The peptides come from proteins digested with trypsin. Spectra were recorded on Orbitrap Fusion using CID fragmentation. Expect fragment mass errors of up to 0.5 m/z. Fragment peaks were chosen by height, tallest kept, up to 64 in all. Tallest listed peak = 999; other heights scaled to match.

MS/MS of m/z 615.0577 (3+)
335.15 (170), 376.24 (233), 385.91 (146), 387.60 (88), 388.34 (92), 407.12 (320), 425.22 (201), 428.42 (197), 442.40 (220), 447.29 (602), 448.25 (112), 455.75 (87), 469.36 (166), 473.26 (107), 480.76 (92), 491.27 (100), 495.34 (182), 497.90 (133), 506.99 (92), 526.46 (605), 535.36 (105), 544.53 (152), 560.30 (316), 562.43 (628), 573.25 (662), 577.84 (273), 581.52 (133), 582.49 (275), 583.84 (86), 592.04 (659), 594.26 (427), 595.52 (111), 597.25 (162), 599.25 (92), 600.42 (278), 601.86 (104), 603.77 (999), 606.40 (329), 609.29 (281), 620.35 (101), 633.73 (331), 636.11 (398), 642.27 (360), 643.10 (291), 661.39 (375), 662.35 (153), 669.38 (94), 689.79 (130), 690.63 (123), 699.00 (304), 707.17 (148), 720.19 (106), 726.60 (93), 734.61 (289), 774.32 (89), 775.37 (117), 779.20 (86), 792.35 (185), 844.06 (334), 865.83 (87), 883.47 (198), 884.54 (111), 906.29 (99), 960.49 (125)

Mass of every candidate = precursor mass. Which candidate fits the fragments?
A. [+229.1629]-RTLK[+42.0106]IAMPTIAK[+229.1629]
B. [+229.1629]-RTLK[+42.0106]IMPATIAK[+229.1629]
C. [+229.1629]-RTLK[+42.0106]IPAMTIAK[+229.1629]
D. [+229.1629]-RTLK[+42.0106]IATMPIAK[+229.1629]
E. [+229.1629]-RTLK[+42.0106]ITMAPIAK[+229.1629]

Select C ([+229.1629]-RTLK[+42.0106]IPAMTIAK[+229.1629]).

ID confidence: near certain, 99%
Labelled peaks: 376.24 y_1, 447.29 y_2, 560.30 y_3, 661.39 y_4, 792.35 y_5, 960.49 y_7, 480.76 y_7(2+), 600.42 b_3, 385.91 b_4(2+), 883.47 b_5, 442.40 b_5(2+), 491.27 b_6(2+), 526.46 b_7(2+), 592.04 b_8(2+), 642.27 b_9(2+), 699.00 b_10(2+), 734.61 b_11(2+), 609.29 prec-H2O(3+), 448.25 y_2 iso1, 662.35 y_4 iso1, 884.54 b_5 iso1